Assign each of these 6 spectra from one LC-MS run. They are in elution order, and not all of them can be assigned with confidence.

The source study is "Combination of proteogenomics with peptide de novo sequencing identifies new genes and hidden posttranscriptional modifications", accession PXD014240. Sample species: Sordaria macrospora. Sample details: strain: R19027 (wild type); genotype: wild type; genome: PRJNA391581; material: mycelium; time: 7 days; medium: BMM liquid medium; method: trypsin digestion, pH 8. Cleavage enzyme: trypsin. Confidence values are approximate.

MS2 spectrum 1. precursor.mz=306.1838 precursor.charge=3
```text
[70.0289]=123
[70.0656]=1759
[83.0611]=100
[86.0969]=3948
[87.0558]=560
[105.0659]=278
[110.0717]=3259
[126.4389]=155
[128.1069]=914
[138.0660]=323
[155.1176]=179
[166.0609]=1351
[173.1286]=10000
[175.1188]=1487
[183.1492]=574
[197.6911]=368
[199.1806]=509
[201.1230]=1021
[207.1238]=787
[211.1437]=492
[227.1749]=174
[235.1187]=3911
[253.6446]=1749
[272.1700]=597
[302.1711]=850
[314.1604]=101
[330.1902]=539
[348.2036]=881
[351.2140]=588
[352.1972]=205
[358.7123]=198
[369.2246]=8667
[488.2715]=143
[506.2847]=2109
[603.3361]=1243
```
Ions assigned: 175.1188 (y1+); 272.1700 (y2+); 369.2246 (y3+); 506.2847 (y4+); 253.6446 (y4++); 603.3361 (y5+); 302.1711 (y5++); 358.7123 (y6++); 201.1230 (b2+); 351.2140 (y3-H2O+); 352.1972 (y3-NH3+); 488.2715 (y4-H2O+); 173.1286 (a2+); 183.1492 (int. LP-CO); 199.1806 (int. IL-CO); 207.1238 (int. PH-CO); 211.1437 (int. LP); 227.1749 (int. IL); 235.1187 (int. PH); 348.2036 (int. LPH); 70.0656 (Imm-P); 86.0969 (Imm-L/I); 110.0717 (Imm-H)
Putative peptide: SILPHPPR
ID confidence: very high, 99%
Chemical formula: C42H69N13O10 | Intensity explained: 90% | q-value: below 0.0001 | Protein match: Fe2OG dioxygenase domain-containing protein (SMACR_07612, A0A8S9A2W1) | Species: Sordaria macrospora

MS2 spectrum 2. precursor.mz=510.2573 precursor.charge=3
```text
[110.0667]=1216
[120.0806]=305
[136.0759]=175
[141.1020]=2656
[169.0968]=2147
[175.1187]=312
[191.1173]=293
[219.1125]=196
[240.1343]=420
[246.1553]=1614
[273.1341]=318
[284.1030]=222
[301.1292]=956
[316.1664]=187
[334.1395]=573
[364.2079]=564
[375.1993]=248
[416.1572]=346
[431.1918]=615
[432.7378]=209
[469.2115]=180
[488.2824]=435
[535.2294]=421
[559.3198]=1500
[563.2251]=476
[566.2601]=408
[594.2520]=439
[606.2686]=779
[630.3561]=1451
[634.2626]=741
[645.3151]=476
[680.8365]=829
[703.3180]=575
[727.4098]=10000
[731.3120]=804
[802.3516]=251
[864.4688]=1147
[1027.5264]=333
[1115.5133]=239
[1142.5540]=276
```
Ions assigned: 175.1187 (y1+); 246.1553 (y2+); 375.1993 (y3+); 488.2824 (y4+); 559.3198 (y5+); 630.3561 (y6+); 727.4098 (y7+); 364.2079 (y7++); 864.4688 (y8+); 432.7378 (y8++); 1027.5264 (y9+); 1142.5540 (y10+); 645.3151 (y11++); 680.8365 (y12++); 169.0968 (b2+); 240.1343 (b3+); 802.3516 (b7+); 141.1020 (a2+); 191.1173 (int. AF-CO); 219.1125 (int. AF); 273.1341 (int. YH-CO); 301.1292 (int. YH); 316.1664 (int. PAF); 334.1395 (int. AFD); 416.1572 (int. DYH); 431.1918 (int. PAFD); 563.2251 (int. FDYH); 594.2520 (int. PAFDY); 731.3120 (int. PAFDYH); 120.0806 (Imm-F); 136.0759 (Imm-Y)
Putative peptide: APAFDYHPAAIEAR
ID confidence: very high, 99%
Chemical formula: C70H101N19O20 | Intensity explained: 86% | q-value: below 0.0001 | Protein match: Amine oxidase (SMACR_00731, A0A8S9A3S4) | Species: Sordaria macrospora

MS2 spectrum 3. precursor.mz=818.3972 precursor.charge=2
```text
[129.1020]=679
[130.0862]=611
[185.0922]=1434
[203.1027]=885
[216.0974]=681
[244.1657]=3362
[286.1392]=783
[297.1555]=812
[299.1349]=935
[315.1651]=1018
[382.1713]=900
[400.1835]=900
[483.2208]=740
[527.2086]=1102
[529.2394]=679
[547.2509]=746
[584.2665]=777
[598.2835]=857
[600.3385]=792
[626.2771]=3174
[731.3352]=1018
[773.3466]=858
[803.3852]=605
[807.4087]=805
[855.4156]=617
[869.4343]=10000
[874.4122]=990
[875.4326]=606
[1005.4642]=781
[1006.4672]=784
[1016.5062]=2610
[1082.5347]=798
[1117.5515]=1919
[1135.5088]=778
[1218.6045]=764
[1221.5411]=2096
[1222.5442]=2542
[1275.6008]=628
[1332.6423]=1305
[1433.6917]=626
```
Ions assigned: 803.3852 (y6+); 1005.4642 (y8+); 1221.5411 (y10+); 315.1651 (b3+); 297.1555 (b3-H2O+); 1006.4672 (y8+ M+1); 1222.5442 (y10+ M+1)
Putative peptide: VTNVSEMAEEQELR selected as M+1
ID confidence: moderate, 75%
Also possible: something else, very low, 25%

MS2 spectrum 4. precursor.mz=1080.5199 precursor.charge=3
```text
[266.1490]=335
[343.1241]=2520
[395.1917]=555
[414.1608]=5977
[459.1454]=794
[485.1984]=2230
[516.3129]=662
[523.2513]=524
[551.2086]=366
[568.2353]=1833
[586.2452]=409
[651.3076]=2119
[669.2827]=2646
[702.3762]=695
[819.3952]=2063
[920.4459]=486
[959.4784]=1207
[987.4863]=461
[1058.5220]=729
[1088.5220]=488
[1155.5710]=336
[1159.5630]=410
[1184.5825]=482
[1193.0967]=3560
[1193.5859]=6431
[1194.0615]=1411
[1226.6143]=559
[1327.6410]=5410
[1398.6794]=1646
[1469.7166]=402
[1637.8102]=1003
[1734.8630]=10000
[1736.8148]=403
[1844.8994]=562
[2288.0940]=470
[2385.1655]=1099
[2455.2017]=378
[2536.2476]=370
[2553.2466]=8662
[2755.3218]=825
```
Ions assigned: 516.3129 (y5+); 702.3762 (y7+); 959.4784 (y10+); 1088.5220 (y11+); 1159.5630 (y12+); 1327.6410 (y14+); 1398.6794 (y15+); 1469.7166 (y16+); 1637.8102 (y18+); 1734.8630 (y19+); 2288.0940 (y24+); 2385.1655 (y25+); 1193.0967 (y25++); 2553.2466 (y27+); 2755.3218 (y29+); 343.1241 (b3+); 414.1608 (b4+); 485.1984 (b5+); 586.2452 (b6+); 1844.8994 (y20-H2O+); 987.4863 (y21-NH3++); 1184.5825 (y25-NH3++); 2536.2476 (y27-NH3+); 568.2353 (b6-H2O+); 669.2827 (b7-H2O+); 266.1490 (int. PAP); 395.1917 (int. PPAE); 523.2513 (int. PPAEQ); 651.3076 (int. PPAEQQ)
Putative peptide: (ac)-ADNAATTPAPPAEQQPPAAAPAAEGAEGEGPSKK
ID confidence: very high, 99%
Chemical formula: C137H215N39O52 | Intensity explained: 80% | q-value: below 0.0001 | Protein match: Aspartate--tRNA ligase, cytoplasmic (SMACR_00193, A0A8S9A0Y6) | Species: Sordaria macrospora

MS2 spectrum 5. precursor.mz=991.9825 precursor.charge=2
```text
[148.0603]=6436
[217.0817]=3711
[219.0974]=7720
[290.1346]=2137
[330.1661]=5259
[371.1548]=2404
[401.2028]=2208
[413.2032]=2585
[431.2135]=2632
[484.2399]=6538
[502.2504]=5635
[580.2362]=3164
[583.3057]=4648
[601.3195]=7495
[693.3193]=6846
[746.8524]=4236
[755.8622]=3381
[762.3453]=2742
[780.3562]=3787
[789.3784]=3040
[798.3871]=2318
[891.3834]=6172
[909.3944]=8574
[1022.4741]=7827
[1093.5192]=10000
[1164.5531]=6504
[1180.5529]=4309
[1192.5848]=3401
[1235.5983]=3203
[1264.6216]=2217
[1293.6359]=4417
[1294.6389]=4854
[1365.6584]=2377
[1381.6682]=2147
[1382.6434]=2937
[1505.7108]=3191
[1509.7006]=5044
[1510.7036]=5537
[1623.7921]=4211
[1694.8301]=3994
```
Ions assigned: 148.0603 (y1+); 219.0974 (y2+); 290.1346 (y3+); 1382.6434 (y13+); 217.0817 (b2+); 330.1661 (b3+); 431.2135 (b4+); 502.2504 (b5+); 601.3195 (b6+); 1180.5529 (b11+); 1293.6359 (b12+); 1509.7006 (b14+); 413.2032 (b4-H2O+); 484.2399 (b5-H2O+); 583.3057 (b6-H2O+); 401.2028 (int. DLTA); 580.2362 (int. PEHSE); 693.3193 (int. PEHSEL); 1294.6389 (b12+ M+1); 1510.7036 (b14+ M+1)
Putative peptide: TDLTAVPEHSELSELAAAE
ID confidence: very high, 99%
Chemical formula: C84H135N21O34 | Intensity explained: 52% | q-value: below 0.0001 | Protein match: glucokinase (SMACR_01265, A0A8S8ZXR2) | Species: Sordaria macrospora

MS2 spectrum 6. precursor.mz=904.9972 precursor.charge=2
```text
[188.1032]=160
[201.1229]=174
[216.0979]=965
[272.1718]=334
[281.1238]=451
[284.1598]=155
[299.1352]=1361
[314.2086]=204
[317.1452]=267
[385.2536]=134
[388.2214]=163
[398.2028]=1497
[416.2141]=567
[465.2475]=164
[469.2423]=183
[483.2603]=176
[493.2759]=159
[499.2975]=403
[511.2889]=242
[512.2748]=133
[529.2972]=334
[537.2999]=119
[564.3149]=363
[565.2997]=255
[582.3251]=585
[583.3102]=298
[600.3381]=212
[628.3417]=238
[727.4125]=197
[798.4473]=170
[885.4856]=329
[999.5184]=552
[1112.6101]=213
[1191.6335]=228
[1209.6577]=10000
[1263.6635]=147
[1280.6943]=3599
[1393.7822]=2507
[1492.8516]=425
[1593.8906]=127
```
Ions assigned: 272.1718 (y2+); 385.2536 (y3+); 499.2975 (y4+); 628.3417 (y5+); 727.4125 (y6+); 798.4473 (y7+); 885.4856 (y8+); 999.5184 (y9+); 1112.6101 (y10+); 1209.6577 (y11+); 1280.6943 (y12+); 1393.7822 (y13+); 1492.8516 (y14+); 1593.8906 (y15+); 216.0979 (b2+); 317.1452 (b3+); 416.2141 (b4+); 529.2972 (b5+); 600.3381 (b6+); 1191.6335 (y11-H2O+); 1263.6635 (y12-NH3+); 299.1352 (b3-H2O+); 398.2028 (b4-H2O+); 511.2889 (b5-H2O+); 512.2748 (b5-NH3+); 582.3251 (b6-H2O+); 583.3102 (b6-NH3+); 188.1032 (a2+); 388.2214 (a4+); 201.1229 (int. TV); 314.2086 (int. TVL)
Putative peptide: NTTVLAPLNSAVENLPR
ID confidence: very high, 99%
Chemical formula: C78H133N23O26 | Intensity explained: 93% | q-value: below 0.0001 | Protein match: FAS1 domain-containing protein (SMACR_05783, A0A8S8ZEW8) | Species: Sordaria macrospora